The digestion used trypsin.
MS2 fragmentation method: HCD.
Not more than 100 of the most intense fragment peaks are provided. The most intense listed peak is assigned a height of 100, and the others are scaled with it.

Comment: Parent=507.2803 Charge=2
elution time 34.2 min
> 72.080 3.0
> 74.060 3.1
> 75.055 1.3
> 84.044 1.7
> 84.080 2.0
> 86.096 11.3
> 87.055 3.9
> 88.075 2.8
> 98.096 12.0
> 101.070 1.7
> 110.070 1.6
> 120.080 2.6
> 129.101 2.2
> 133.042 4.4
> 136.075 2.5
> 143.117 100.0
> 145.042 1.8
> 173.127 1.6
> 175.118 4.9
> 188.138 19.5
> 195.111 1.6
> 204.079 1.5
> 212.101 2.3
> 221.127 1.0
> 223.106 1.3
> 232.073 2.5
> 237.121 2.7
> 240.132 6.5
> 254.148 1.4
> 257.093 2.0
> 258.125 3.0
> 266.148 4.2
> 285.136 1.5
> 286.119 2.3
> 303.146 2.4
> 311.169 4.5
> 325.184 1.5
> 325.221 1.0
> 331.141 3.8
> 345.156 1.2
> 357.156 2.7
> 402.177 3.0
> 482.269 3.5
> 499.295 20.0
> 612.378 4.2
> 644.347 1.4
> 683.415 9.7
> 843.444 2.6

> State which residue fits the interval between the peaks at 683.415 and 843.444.
A difference of 160.029 is observed; it matches cysteine (C) with carbamidomethylation, residue mass 160.031.

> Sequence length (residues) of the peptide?
It has 8 residues.

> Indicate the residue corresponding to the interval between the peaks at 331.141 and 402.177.
Gap of 71.036 observed, consistent with residue mass 71.037 for alanine (A).

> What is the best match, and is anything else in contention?
  [Carbamidomethyl]-LC[Carbamidomethyl]AIPNLR | 0.90

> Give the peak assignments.
175.118 y1, 499.295 y4, 612.378 y5, 683.415 y6, 843.444 y7, 331.141 b2, 402.177 b3, 482.269 y4-17, 143.117 a1, 303.146 a2, 204.079 int. C[Carbamidomethyl]A-28, 212.101 int. PN, 232.073 int. C[Carbamidomethyl]A, 325.184 int. IPN, 345.156 int. C[Carbamidomethyl]AI, 86.096 imm. L/I, 87.055 imm. N, 133.042 imm. C(cam)

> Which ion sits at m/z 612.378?
m/z 612.378 is labelled y5, which refers to the last 5 residues (IPNLR), charge 1+.

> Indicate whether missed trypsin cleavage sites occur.
No site was missed.

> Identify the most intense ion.
Peak m/z 143.117 -> a1: the first residue (L), charge 1+, minus CO.

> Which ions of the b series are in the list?
b2 and b3.